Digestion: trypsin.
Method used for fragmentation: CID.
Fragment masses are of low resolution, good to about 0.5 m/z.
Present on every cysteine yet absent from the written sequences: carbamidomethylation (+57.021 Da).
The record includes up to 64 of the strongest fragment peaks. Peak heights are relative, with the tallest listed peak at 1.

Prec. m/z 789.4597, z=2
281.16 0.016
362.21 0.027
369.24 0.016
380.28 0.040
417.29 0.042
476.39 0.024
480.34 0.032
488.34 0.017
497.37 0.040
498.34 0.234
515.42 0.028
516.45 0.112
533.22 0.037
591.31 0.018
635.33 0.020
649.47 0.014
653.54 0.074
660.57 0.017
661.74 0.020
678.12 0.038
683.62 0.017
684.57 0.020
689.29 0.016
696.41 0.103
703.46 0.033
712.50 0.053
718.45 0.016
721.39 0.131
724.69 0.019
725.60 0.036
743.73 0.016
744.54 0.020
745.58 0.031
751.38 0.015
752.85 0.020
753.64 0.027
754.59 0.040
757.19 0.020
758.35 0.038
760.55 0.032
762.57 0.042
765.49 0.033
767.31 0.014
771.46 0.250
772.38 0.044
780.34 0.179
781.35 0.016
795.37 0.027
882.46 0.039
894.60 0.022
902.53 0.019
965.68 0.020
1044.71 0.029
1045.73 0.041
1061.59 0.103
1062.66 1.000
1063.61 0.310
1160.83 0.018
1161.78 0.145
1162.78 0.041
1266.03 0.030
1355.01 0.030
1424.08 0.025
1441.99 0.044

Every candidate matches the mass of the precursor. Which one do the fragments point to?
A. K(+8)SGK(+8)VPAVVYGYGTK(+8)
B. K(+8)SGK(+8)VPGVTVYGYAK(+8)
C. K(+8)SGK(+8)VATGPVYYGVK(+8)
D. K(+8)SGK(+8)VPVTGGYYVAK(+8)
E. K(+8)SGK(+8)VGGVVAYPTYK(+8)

Option A. Counting the matched b and y ions gives 23 for A, 13 for B, 13 for C, 15 for D and 12 for E.

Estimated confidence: almost certain
Fragment ions: y10 (1062.66); y10 iso1 (1063.61); b5-H2O (498.34); p-H2O²⁺ (780.34); y11 (1161.78); y14²⁺ (721.39); b5 (516.45); y6 (696.41); y14 (1441.99); b4 (417.29); y11 iso1 (1162.78); b10 (1045.73); b9 (882.46); y13²⁺ (678.12); y5 (533.22); b8-H2O (765.49); y13 (1355.01); y10-H2O (1044.71); y5-H2O (515.42); y7 (795.37); y4 (476.39); y8 (894.60); b7 (684.57)